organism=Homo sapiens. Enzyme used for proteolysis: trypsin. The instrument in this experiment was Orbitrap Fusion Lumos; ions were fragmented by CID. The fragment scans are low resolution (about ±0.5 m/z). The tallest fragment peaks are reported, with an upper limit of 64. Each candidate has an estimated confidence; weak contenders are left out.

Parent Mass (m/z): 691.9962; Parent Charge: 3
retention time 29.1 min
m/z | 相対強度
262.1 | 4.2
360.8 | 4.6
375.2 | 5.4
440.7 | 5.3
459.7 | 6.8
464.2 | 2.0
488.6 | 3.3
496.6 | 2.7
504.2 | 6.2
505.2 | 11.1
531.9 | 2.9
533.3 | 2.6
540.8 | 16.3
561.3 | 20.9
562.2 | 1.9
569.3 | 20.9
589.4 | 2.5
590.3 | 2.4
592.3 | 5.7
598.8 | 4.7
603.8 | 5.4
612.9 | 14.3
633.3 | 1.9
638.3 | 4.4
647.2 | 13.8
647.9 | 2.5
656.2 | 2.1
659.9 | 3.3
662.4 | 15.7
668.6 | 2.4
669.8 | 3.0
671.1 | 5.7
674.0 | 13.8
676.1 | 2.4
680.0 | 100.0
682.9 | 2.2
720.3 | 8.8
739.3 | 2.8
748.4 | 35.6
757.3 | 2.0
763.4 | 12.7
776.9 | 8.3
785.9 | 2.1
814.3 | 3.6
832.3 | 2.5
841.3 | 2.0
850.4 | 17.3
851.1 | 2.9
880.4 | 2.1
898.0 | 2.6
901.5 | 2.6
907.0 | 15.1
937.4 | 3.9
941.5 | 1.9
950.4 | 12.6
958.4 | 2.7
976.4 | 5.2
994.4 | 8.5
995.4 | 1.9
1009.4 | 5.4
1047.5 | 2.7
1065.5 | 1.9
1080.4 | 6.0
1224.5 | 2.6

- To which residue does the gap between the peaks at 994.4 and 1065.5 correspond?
  The step is 71.1; alanine (A) has residue mass 71.0 and matches it.

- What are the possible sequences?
  - [TMT6plex]-SFQQC[Carbamidomethyl]EAGSSTTGELSR	0.99

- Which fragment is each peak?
  262.1 (y2); 375.2 (y3); 504.2 (y4); 561.3 (y5); 662.4 (y6); 763.4 (y7); 850.4 (y8); 937.4 (y9); 994.4 (y10); 1065.5 (y11); 533.3 (y11²⁺); 464.2 (b2); 592.3 (b3); 720.3 (b4); 880.4 (b5); 1009.4 (b6); 505.2 (b6²⁺); 1080.4 (b7); 540.8 (b7²⁺); 569.3 (b8²⁺); 1224.5 (b9); 612.9 (b9²⁺); 656.2 (b10²⁺); 757.3 (b12²⁺); 785.9 (b13²⁺); 907.0 (b15²⁺); 950.4 (b16²⁺); 832.3 (y8-H2O); 1047.5 (y11-H2O); 647.2 (b10-H2O²⁺); 748.4 (b12-H2O²⁺); 776.9 (b13-H2O²⁺); 898.0 (b15-H2O²⁺); 562.2 (y5 isotope); 995.4 (y10 isotope)

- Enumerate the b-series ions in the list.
  b2, b3, b4, b5, b6, b7, b8, b9, b10, b12, b13, b15 and b16.

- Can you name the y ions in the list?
  y2, y3, y4, y5, y6, y7, y8, y9, y10 and y11.